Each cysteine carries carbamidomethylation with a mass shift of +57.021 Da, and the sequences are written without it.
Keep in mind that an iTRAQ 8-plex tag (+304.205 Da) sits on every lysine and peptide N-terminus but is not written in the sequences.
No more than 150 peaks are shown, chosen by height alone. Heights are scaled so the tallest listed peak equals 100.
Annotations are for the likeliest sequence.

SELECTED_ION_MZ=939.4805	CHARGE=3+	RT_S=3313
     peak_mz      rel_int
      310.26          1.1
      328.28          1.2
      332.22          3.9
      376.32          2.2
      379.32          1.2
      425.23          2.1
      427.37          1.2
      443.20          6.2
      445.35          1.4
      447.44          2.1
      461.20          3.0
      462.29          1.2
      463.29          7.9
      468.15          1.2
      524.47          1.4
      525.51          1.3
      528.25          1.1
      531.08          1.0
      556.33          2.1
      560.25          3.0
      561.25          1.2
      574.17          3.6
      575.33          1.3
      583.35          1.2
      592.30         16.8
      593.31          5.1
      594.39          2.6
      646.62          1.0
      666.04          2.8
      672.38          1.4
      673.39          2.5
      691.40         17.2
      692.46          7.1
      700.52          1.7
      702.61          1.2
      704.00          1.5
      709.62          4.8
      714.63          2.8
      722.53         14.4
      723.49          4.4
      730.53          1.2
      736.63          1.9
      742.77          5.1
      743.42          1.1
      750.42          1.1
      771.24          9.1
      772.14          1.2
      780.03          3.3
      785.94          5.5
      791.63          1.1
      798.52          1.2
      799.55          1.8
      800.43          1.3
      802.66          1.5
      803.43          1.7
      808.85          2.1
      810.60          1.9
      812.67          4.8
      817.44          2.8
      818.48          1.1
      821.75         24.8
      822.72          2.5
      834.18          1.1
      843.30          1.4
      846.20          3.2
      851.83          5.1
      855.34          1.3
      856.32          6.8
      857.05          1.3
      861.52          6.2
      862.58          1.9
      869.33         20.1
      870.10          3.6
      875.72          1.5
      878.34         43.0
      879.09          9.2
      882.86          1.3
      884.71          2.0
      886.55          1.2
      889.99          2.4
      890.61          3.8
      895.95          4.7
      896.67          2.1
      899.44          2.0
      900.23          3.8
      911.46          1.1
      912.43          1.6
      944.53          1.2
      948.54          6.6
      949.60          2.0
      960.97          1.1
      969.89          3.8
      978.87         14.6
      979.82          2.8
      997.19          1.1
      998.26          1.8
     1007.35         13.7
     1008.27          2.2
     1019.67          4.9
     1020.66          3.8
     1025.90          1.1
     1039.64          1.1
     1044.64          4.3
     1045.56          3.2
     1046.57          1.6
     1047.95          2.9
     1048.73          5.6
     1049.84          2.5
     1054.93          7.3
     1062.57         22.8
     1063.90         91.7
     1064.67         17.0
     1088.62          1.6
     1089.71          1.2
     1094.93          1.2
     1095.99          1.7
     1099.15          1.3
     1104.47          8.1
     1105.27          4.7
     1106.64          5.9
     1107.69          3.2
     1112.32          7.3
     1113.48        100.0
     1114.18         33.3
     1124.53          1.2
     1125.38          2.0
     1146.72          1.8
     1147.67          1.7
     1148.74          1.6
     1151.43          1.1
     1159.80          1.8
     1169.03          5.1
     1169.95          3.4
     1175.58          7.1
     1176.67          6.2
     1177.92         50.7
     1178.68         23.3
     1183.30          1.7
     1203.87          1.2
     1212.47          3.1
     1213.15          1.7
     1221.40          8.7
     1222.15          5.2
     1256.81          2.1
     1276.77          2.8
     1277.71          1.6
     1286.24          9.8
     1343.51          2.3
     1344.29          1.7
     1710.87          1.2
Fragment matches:
1113.48 → b(19)++
1063.90 → b(18)++
1177.92 → b(20)++
878.34 → b(14)++
821.75 → b(13)++
1062.57 → y(10)
869.33 → b(14)-H2O++
691.40 → y(6)
592.30 → y(5)
978.87 → b(16)++
722.53 → b(4)
1007.35 → b(17)++
771.24 → b(12)++
1221.40 → b(21)++ or y(23)++
1104.47 → b(19)-H2O++ or b(19)-NH3++
463.29 → y(4)
1112.32 → y(21)++
1175.58 → y(11)
692.46 → y(6) isotope
861.52 → y(8)
1106.64 → b(8)
593.31 → y(5) isotope
1019.67 → b(7)
723.49 → b(4) isotope
1044.64 → y(10)-H2O
1020.66 → b(7) isotope
1107.69 → b(8) isotope
673.39 → y(6)-H2O
447.44 → b(2)
862.58 → y(8) isotope
First choice: AAFQPEASPSHLTLNSGLVESEDL (confidence 99%)
PTMs: only the fixed ones; Molecular formula: C116[13C]7H194N31[15N]O43; Theoretical neutral mass: 2815.4183 Da; Mass error: +0.5 ppm; Backbone bonds with an ion: 13 of 23; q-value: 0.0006; Protein match: Palladin, cytoskeletal associated protein (Palld, A0A8I6ADX4); Protein positions: 1386-1409; Residues whose order the peaks leave open: A1-A2, P5-A7, P9-L12, N15-S16, S21-L24

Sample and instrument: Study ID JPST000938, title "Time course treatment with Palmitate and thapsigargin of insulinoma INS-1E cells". The sample originates from Rattus rattus. Experimental condition: material: INS-1E insulinoma cells; strain: INS-1E. The peptides result from digestion with trypsin. Spectra were acquired by CID fragmentation; the instrument was LTQ Orbitrap Velos. Expect fragment mass errors of up to 0.5 m/z.